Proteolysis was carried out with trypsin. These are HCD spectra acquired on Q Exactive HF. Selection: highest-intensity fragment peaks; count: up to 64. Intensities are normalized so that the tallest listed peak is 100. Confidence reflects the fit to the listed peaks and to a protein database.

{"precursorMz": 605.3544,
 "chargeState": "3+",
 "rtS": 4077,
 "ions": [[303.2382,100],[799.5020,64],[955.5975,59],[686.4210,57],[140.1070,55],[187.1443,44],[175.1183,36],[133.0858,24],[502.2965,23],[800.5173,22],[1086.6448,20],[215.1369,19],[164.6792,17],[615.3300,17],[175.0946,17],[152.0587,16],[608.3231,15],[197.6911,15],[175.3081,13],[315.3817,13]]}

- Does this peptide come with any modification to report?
  Yes. What should be reported: propionylation on K12.

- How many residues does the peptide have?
  The peptide has 16 residues.

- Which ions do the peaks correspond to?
  175.1183 -> y1 | 502.2965 -> y4 | 686.4210 -> y5 | 799.5020 -> y6 | 955.5975 -> y8 | 1086.6448 -> y9 | 215.1369 -> b2 | 615.3300 -> b6 | 187.1443 -> a2

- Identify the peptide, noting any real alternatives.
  {"TLATDILMGVLK[Propionyl]EVVR": "probable"}

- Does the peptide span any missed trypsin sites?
  Missed cleavages: none.

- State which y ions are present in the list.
  y1, y4, y5, y6, y8 and y9.

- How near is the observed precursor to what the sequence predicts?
  The calculated value is m/z 605.3534, and the resulting error is +1.7 ppm.

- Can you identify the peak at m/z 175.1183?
  Peak m/z 175.1183 -> y1: the last residue (R), charge 1+.